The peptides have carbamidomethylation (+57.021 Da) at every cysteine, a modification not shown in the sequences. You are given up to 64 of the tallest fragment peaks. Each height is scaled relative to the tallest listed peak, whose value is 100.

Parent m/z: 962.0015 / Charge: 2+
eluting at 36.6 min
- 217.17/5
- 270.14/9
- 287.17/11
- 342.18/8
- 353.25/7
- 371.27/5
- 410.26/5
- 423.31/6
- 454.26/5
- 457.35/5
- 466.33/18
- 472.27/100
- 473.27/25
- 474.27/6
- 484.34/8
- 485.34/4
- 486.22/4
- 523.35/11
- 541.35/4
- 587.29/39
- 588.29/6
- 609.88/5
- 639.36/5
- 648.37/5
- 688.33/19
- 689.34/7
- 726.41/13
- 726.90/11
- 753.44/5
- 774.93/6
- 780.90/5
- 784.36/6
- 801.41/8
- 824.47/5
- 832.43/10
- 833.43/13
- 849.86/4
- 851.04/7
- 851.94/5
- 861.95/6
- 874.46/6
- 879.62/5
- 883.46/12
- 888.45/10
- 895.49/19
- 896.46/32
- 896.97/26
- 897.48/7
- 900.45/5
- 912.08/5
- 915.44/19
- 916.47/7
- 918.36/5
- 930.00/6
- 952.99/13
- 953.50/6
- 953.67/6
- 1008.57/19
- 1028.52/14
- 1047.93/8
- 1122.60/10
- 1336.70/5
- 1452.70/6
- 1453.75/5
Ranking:
1. EKLLGPDAAINLTDPDGAL, probability 99%
Modified residues: none
Elemental formula: C84H139N21O30
Calculated mass: 1921.9997 Da
Error: -5.8 ppm
Explained intensity: 65%
Bonds covered: 13 of 18
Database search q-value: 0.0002
Measured neutral mass: 1921.988 Da
Annotation: 353.25 b3-H2O, 371.27 b3, 454.26 y5-H2O, 466.33 b4-H2O, 472.27 y5, 473.27 y5 isotope, 484.34 b4, 523.35 b5-H2O, 541.35 b5, 587.29 y6, 588.29 y6 isotope, 688.33 y7, 689.34 y7 isotope, 726.41 b14 2+, 753.44 b7, 784.36 y8-NH3, 801.41 y8, 824.47 b8, 832.43 b16 2+, 888.45 y18-H2O 2+, 895.49 b9, 896.46 b18 2+, 915.44 y9, 916.47 y9 isotope, 952.99 precursor-H2O 2+, 1008.57 b10, 1028.52 y10, 1122.60 b11, 1336.70 b13

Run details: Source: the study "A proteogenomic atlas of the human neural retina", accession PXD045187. Sample species: Homo sapiens. The digestion used chymotrypsin. Note that the instrument was timsTOF Pro 2. The fragment scans are low resolution (about ±0.5 m/z).